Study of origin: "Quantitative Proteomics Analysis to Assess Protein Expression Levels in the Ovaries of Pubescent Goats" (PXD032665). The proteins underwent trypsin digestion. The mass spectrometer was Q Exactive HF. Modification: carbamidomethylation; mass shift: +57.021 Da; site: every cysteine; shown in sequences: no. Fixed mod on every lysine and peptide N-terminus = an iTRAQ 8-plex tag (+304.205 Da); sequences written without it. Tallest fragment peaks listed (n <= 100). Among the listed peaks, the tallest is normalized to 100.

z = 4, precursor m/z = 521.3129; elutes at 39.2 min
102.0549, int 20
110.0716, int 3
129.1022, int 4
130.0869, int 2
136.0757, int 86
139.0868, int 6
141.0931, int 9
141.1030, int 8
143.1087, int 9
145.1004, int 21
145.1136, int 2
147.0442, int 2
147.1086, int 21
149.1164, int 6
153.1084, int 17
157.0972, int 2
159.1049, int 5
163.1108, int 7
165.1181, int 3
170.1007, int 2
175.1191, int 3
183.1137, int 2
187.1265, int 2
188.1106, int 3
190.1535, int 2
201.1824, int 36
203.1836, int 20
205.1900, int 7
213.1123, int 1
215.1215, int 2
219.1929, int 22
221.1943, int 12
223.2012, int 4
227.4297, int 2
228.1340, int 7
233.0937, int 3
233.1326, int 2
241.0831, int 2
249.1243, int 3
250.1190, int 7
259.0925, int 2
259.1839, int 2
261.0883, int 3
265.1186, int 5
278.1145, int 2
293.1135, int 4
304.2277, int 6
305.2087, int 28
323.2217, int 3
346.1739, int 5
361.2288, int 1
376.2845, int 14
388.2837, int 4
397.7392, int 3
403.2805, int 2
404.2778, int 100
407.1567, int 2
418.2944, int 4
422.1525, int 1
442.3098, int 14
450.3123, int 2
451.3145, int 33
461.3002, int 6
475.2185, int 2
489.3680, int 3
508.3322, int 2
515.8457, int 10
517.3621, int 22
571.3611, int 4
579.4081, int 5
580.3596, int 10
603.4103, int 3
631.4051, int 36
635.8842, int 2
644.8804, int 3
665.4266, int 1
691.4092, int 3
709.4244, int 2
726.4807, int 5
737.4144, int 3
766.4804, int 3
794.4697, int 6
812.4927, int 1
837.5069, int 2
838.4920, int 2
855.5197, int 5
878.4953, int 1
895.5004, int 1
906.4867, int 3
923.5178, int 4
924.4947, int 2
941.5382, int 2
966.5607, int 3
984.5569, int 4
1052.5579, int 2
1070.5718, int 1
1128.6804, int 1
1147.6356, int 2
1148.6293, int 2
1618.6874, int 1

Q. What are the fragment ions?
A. y1 +K = 451.3145 | y2++ +K = 442.3098 | y3++ +F = 515.8457 | y4++ +E = 580.3596 | y5++ +E = 644.8804 | b1 +V = 404.2778 | b2 +I = 517.3621 | b3 +N = 631.4051 | b4 +Y = 794.4697 | b5 +E = 923.5178 | b6 +E = 1052.5579 | y4-H2O++ = 571.3611 | y5-H2O++ = 635.8842 | b5-NH3 = 906.4867 | a1 = 376.2845 | a2 = 489.3680 | a3 = 603.4103 | IN internal = 228.1340 | NY-CO internal = 250.1190 | EE internal = 259.0925 | YE-CO internal = 265.1186 | NY internal = 278.1145 | YE internal = 293.1135 | NYE internal = 407.1567 | YEE internal = 422.1525 | Imm-E = 102.0549 | Imm-Y = 136.0757 | tag ion = 305.2087

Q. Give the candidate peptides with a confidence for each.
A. {"VINYEEFKK": "high, 99%"}

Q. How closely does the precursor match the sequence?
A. We calculate m/z 521.3145, so the error is -3.1 ppm.

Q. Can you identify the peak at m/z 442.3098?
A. m/z 442.3098 is y2++: the last 2 residues (KK), charge 2+.

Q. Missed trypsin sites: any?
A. 1, located after K8.